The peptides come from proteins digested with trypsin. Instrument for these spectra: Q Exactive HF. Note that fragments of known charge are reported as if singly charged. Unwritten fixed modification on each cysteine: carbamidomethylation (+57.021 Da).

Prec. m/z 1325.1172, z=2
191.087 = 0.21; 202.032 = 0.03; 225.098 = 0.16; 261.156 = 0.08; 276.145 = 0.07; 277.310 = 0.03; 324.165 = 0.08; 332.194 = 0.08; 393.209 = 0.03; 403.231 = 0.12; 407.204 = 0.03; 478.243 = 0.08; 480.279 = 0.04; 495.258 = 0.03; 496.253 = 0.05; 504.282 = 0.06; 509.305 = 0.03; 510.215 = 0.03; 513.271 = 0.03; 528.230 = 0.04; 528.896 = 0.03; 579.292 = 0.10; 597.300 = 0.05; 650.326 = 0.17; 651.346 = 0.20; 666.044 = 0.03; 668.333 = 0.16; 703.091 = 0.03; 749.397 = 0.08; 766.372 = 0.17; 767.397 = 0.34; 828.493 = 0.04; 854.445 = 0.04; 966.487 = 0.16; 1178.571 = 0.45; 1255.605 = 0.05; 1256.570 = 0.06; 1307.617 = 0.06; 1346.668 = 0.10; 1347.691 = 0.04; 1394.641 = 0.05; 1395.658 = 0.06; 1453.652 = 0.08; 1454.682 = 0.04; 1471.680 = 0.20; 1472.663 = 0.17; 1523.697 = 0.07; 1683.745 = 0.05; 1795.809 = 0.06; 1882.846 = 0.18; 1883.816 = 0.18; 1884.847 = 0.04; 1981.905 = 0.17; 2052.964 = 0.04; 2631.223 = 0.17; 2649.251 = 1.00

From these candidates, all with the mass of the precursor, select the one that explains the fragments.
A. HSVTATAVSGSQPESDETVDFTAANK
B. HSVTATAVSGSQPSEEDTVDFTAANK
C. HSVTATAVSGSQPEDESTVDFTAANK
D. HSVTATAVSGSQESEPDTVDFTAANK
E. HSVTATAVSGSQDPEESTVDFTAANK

Result: D, HSVTATAVSGSQESEPDTVDFTAANK.

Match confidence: 99%
What each peak is:
mz,ion
1178.571,y11
767.397,b8
1471.680,b15
651.346,y6
1882.846,y18
650.326,b7-H2O
766.372,y7
1981.905,y19
668.333,b7
225.098,b2
966.487,y9
403.231,y4
579.292,b6-H2O
261.156,y2
332.194,y3
1453.652,b15-H2O
478.243,b5-H2O
749.397,b8-H2O
324.165,b3
1523.697,y14
1795.809,y17
504.282,y5
1307.617,y12
1256.570,y25^2+
496.253,b5
1394.641,y13
597.300,b6
1255.605,b13
1683.745,b17
2052.964,y20
528.230,int PDTVD
854.445,b9
407.204,b4-H2O